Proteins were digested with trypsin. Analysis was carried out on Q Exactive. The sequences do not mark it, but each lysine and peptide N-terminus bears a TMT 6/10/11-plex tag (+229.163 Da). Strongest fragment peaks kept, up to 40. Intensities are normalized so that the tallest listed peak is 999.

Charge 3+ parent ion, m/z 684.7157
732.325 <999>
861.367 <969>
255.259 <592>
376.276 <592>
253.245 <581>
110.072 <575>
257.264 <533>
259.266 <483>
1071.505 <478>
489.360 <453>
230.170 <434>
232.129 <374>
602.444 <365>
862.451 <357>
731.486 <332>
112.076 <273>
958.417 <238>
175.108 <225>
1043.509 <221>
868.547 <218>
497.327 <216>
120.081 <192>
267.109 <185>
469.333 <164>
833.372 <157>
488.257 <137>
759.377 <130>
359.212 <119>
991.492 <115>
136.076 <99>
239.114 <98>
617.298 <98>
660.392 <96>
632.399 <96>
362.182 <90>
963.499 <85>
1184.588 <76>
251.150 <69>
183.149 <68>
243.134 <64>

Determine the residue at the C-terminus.
K, that is, lysine.

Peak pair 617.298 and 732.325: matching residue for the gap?
It works out to 115.027, which fits aspartate (D) (residue mass 115.027).

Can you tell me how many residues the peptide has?
Its length is 13 residues.

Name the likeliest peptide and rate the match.
EEEDEPLIHEIIK
Estimated probability: 99%

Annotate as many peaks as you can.
mz,ion
110.072,H immonium
230.170,tag ion
239.114,int HE-CO
243.134,int EI
251.150,int IH
267.109,int HE
359.212,b(1)
376.276,y(1)
488.257,b(2)
489.360,y(2)
602.444,y(3)
617.298,b(3)
731.486,y(4)
732.325,b(4)
833.372,a(5)
861.367,b(5)
868.547,y(5)
958.417,b(6)
1043.509,a(7)
1071.505,b(7)
1184.588,b(8)

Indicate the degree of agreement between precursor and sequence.
Referenced to the computed m/z of 684.7137, the error is +2.9 ppm.

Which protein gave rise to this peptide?
Cupin type-1 domain-containing protein (KIW84_061704, A0A9D4W4Y0, Pisum sativum), residues 337 to 349.